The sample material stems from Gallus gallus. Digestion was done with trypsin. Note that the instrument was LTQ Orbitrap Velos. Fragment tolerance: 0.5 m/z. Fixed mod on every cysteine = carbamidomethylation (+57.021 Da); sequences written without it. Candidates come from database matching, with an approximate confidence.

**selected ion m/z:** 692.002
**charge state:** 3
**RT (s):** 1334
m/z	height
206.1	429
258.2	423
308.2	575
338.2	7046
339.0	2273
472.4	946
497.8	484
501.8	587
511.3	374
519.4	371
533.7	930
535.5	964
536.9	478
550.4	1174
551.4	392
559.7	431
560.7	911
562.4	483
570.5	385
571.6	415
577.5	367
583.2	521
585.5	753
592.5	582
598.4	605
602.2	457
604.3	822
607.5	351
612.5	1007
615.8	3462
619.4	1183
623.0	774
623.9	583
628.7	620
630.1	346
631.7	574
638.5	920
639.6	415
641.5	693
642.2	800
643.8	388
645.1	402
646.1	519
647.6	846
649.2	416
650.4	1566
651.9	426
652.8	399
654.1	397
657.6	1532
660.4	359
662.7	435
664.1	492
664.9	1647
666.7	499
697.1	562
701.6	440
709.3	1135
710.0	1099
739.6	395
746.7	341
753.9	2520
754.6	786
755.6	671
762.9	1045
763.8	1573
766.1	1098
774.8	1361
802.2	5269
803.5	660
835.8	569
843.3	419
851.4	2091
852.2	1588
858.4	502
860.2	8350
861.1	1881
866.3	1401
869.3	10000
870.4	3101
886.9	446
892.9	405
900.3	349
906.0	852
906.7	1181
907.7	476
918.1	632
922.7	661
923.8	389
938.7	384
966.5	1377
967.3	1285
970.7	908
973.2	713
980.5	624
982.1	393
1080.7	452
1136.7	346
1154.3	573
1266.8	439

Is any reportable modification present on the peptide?
No, there is none to report.

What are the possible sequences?
ETLQGQGHSTITRDPDYR
P(correct): 0.99

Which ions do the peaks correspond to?
ion	m/z
y2 +YR	338.2
y4 +PD	550.4
y9	1136.7
y10 2+ +S	612.5
y12 2+ +GH	709.3
y14 2+ +GQ	802.2
y15 2+ +Q	866.3
b4	472.4
b6 +GQ	657.6
b8 +GH	851.4
b14 2+	762.9
b16 2+ +PD	869.3
b14-H2O 2+	753.9
b16-H2O 2+	860.2
y4 13C	551.4

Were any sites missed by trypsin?
Missed cleavages: 1; C-terminal to R13.